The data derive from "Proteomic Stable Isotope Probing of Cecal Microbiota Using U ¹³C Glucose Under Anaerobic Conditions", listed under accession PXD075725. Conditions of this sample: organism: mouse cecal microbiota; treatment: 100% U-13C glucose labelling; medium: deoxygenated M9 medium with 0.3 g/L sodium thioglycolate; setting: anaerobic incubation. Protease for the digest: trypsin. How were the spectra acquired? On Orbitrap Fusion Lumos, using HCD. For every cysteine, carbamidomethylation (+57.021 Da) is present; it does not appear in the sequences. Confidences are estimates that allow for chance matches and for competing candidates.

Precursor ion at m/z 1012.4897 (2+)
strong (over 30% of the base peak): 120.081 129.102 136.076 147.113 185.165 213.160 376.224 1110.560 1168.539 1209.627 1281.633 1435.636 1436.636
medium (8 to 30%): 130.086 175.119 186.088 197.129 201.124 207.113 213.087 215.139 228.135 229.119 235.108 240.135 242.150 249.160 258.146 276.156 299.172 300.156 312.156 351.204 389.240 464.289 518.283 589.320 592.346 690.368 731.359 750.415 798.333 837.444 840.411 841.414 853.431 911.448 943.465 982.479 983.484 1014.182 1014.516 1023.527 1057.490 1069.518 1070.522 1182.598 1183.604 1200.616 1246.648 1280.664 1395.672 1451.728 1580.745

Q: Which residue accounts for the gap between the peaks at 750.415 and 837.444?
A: The residue matching the gap of 87.029 is serine (S), residue mass 87.032.

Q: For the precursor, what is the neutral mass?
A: By the relation M = (m/z − 1.00728) × 2, M is 2022.965 Da.

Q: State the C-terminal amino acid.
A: That is lysine (K).

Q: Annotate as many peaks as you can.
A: y(1) +K (147.113), y(3) +GF (351.204), y(4) +L (464.289), y(6) +GA (592.346), y(8) +SA (750.415), y(9) +S (837.444), y(10) +W (1023.527), y(11) +S (1110.560), y(12) +V (1209.627), y(13) +A (1280.664), y(15) +GN (1451.728), b(2) +IT (215.139), y(1)-H2O (129.102), y(1)-NH3 (130.086), b(2)-H2O (197.129), b(3)-H2O (312.156), b(8)-NH3 (798.333), int AVS-H2O (240.135), int GAL (242.150), int AVS (258.146), int GALG (299.172), imm F (120.081)

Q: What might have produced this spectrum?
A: {"ITDENGNAVSWSSAGALGFK": "99%"}

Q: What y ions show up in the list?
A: y1, y3, y4, y6, y8, y9, y10, y11, y12, y13 and y15.

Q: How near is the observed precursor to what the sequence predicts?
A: The calculated m/z is 1012.4896, so the error is +0.1 ppm.

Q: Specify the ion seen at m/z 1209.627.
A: Assignment for m/z 1209.627: y(12), i.e. the last 12 residues (VSWSSAGALGFK), charge 1+.